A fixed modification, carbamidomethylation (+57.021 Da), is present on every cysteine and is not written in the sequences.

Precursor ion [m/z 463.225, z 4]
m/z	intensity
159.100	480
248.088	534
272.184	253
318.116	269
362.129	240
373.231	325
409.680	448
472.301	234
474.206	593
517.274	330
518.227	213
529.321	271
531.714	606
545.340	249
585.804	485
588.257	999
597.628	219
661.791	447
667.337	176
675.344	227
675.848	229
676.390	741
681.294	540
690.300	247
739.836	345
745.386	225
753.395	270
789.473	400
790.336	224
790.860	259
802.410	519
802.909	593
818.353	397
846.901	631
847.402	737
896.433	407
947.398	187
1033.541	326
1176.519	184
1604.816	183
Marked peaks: 545.340: y5, 159.100: z1 +R, 272.184: z2 +L, 373.231: z3 +T, 472.301: z4 +V, 529.321: z5 +G, 676.390: z6 +F, 789.473: z7 +I, 1033.541: z9 +ED, 517.274: z9 2+, 585.804: z10 2+ +H, 667.337: z11 2+ +Y, 745.386: z12 2+ +R, 802.410: z13 2+ +N, 248.088: c2 +DD, 362.129: c3 +N, 518.227: c4 +R, 681.294: c5 +Y, 818.353: c6 +H, 409.680: c6 2+, 947.398: c7 +E, 474.206: c7 2+, 531.714: c8 2+ +D, 588.257: c9 2+ +I, 661.791: c10 2+ +F, 690.300: c11 2+ +G, 739.836: c12 2+ +V, 846.901: c14 2+ +TL, 1604.816: z13+H, 802.909: z13 2+ iso1, 847.402: c14 2+ iso1
Possible peptides:
1. DDNRYHEDIFGVTLR: secure
PTMs: none
Molecular formula: C80H120N24O27
Backbone bonds with an ion: 13 of 14
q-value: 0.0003
Protein's organism: Mus musculus

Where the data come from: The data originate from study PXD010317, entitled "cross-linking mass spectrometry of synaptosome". The origin of the sample is Mus musculus. Synaptosomes/microsomes isolated by sucrose-gradient centrifugation, cross-linked with 1 mM DSSO, reduced, alkylated, Lys-C/trypsin digested, SCX fractionated; C18 reversed-phase LC on Orbitrap with CID-MS2-MS3-ETD-MS2 acquisition. Recorded for this sample: run type: fraction series; strain: C57BL/6; material: hippocampus; extract: synaptosome fraction; treatment: DSSO cross-linking; fraction: SCX fraction 17. The proteins underwent trypsin digestion. Measured on LTQ Orbitrap Elite (ETD).